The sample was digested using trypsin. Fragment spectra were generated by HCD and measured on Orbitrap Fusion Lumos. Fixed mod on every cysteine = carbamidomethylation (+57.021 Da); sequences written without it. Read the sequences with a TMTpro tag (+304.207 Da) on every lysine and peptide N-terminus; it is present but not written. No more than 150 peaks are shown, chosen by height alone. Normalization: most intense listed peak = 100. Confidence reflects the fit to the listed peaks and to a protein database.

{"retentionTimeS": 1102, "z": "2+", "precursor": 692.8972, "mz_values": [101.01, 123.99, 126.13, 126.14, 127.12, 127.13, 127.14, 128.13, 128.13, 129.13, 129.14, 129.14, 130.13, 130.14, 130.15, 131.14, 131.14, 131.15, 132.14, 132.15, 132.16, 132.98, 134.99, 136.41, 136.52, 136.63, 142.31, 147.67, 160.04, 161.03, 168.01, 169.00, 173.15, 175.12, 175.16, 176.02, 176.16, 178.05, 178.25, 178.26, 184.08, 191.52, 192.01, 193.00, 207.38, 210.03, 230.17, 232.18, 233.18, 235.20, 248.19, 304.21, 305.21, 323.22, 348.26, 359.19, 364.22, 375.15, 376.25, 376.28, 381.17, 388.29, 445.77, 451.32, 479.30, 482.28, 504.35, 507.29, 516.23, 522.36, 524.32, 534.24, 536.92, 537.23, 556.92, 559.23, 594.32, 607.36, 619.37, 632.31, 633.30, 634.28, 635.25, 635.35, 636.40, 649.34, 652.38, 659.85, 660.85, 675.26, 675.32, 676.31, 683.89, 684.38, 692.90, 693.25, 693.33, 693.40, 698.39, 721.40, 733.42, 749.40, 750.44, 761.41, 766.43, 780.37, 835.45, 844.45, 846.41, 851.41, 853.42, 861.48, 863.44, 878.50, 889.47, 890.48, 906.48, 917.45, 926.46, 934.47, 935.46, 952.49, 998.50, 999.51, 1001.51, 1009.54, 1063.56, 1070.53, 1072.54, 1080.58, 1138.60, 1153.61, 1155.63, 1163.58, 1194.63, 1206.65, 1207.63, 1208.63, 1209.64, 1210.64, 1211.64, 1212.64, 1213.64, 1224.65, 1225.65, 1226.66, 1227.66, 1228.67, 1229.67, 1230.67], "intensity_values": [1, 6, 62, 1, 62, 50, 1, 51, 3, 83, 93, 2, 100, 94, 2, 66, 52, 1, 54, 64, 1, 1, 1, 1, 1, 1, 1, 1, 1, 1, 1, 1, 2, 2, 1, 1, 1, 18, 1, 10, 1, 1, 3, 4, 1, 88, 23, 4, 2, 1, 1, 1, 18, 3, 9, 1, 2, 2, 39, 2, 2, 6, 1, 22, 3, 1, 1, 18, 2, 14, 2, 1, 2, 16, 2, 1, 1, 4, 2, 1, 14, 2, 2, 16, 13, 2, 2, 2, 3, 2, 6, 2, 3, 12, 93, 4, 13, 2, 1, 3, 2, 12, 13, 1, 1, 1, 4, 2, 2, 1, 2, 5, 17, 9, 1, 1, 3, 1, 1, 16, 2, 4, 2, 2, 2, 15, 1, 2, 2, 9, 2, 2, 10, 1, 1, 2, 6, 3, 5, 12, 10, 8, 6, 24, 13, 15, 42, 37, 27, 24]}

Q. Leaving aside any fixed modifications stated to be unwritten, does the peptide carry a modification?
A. None.

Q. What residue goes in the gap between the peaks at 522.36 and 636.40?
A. Observed difference: 114.04. Matching residue: asparagine (N). Residue mass: 114.04.

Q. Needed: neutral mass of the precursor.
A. First m/z − 1.00728, then × 2: 1383.780 Da.

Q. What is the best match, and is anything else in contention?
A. AMQNNAK (99%)

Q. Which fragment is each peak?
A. reporter (126.13) | reporter (126.14) | reporter (127.12) | reporter (127.13) | reporter (127.14) | reporter (128.13) | reporter (128.13) | reporter (129.13) | reporter (129.14) | reporter (129.14) | reporter (130.13) | reporter (130.14) | reporter (130.15) | reporter (131.14) | reporter (131.14) | reporter (131.15) | reporter (132.14) | reporter (132.15) | intact tag (305.21) | a1 (348.26) | b1 (376.25) | y1 (451.32) | a2 (479.30) | y2-H2O (504.35) | b2 (507.29) | y2 (522.36) | a3 (607.36) | y3-NH3 (619.37) | b3 (635.35) | y3 (636.40) | p-H2O^2 (683.89) | p-NH3^2 (684.38) | p^2 (692.90) | p^2 isotope (693.40) | a4 (721.40) | y4-NH3 (733.42) | b4 (749.40) | y4 (750.44) | a5 (835.45) | b5-NH3 (846.41) | y5-NH3 (861.48) | b5 (863.44) | y5 (878.50) | a6 (906.48) | b6-NH3 (917.45) | b6 (934.47) | y6 (1009.54)

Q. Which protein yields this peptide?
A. Proteasomal ubiquitin receptor ADRM1 (Adrm1, Q9JKV1), residues 380 to 386; the same sequence is also encoded elsewhere (other genes: 1).

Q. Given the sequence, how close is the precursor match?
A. Theory gives m/z 692.8968; the error is then +0.6 ppm.